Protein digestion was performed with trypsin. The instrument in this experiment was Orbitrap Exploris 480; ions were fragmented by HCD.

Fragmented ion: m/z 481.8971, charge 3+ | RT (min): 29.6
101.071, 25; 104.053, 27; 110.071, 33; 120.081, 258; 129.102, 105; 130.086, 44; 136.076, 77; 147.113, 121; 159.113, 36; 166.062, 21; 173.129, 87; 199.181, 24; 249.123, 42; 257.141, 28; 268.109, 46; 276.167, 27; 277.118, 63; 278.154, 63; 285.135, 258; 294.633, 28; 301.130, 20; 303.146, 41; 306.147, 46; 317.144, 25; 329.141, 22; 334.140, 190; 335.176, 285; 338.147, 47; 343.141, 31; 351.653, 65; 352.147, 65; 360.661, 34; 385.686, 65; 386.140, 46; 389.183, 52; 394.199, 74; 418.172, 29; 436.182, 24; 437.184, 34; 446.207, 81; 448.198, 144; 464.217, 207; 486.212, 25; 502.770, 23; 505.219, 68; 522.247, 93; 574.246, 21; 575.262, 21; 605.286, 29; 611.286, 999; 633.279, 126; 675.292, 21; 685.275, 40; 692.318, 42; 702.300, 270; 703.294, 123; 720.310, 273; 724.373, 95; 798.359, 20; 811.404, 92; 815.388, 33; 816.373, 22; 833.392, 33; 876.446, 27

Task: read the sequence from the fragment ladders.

At charge 3+, a precursor m/z of 481.8971 gives a neutral mass of 1442.669 Da.

The y series is read from the C-terminus and starts from water plus a proton (19.018):
y1 147.113: +128.095 = K
y2 278.154: +131.041 = M
y3 335.176: +57.022 = G
y4 464.217: +129.041 = E
y5 611.286: +147.069 = F
y6 724.373: +113.087 = L/I
y7 811.404: +87.031 = S
Step from the final y ion to the whole peptide (MH+): 632.27 = an unresolved gap

b ions: N-terminus first, starting mass one proton (1.007):
b2 285.135: +284.128 = possibly F + H (order not shown)
b3 448.198: +163.063 = Y
b4 505.219: +57.021 = G
b5 633.279: +128.060 = Q
b6 720.310: +87.031 = S
b7 833.392: +113.082 = L/I

These singly charged ions give only part of the sequence: <284.128>YGQSLFEGMK. Read L as L or I.

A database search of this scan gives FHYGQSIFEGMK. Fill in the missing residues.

284.128: FH, 284.127 by calculation
Total: 1442.665 Da calculated, 1442.669 Da from the precursor.

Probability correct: 99%
Assigned peaks:
101.071,imm(Q)
104.053,imm(M)
110.071,imm(H)
120.081,imm(F)
129.102,y_1-H2O
130.086,y_1-NH3
136.076,imm(Y)
147.113,y_1
249.123,internal-FE-CO
257.141,a_2
277.118,internal-FE
278.154,y_2
285.135,b_2
301.130,internal-HY
306.147,y_5²⁺
317.144,b_5²⁺
334.140,internal-FEG
335.176,y_3
351.653,b_6-H2O²⁺
352.147,b_6-NH3²⁺
360.661,b_6²⁺
436.182,internal-YGQS
446.207,y_4-H2O
448.198,b_3
464.217,y_4
486.212,internal-HYGQ
505.219,b_4
605.286,a_5
611.286,y_5
633.279,b_5
692.318,a_6
702.300,b_6-H2O
720.310,b_6
724.373,y_6
811.404,y_7
815.388,b_7-H2O
816.373,b_7-NH3
833.392,b_7